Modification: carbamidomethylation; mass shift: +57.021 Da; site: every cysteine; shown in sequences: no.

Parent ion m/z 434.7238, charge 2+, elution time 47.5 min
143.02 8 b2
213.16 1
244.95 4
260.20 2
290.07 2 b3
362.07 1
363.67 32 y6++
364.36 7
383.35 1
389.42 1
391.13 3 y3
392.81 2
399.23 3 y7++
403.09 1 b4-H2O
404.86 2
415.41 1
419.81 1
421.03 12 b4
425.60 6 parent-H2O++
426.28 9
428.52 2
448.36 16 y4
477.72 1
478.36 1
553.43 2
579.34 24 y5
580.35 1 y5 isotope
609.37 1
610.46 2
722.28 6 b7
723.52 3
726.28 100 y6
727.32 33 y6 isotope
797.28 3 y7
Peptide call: AAFMGMLK (99%)
Mods: none
Chemical formula: C39H65N9O9S2
Theoretical neutral mass: 867.4347 Da
Precursor mass error: -1.9 ppm
Protein match: Prostaglandin reductase 1 (Ptgr1, Q91YR9)
Position in protein: 311-318
Species: Mus musculus
Specificity: one end was not made by the enzyme

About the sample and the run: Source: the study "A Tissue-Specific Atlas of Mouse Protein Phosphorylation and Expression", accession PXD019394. The specimen is from Mus musculus. Experimental condition: run type: fraction series; material: testis; extract: phosphopeptides, SCX-IMAC enrichment; fraction: 8. Proteolytic enzyme: trypsin. Instrument = LTQ Orbitrap; fragmentation = CID. Fragment tolerance: 0.5 m/z.